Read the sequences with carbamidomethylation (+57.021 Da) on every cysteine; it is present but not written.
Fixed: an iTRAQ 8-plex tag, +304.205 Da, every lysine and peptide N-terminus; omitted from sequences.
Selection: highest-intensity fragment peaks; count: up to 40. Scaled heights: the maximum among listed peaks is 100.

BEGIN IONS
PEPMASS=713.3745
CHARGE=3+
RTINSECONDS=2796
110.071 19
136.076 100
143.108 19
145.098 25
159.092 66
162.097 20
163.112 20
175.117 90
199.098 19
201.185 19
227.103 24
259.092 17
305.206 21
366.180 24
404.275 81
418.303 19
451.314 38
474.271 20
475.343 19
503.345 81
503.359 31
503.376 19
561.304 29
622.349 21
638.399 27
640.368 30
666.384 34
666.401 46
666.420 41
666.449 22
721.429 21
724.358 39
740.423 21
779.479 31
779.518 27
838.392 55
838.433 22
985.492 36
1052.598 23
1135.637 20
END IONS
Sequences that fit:
- VVYLASDTFNYSAIDR, probability 99%
PTMs: only the fixed ones
Chemical formula: C90[13C]7H148N23[15N]O30
Calculated mass: 2137.0998 Da
Precursor mass error: +0.9 ppm
Intensity explained: 46%
Bond coverage: 10 of 15
Interpreted peaks: 136.08 Y immonium | 175.12 y1 | 404.28 b1 | 503.35 b2 | 838.39 y7 | 666.42 b3 | 724.36 y6 | 985.49 y8 | 561.30 y5 | 1052.60 b7 | 474.27 y4 | 1135.64 b8-H2O

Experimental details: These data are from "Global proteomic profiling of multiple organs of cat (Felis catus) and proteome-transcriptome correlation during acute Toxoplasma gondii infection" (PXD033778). The sample was prepared from Felis catus. Experimental condition: time: 7 days post-infection. Peptides were produced with trypsin as the protease. MS/MS acquired on TripleTOF 5600.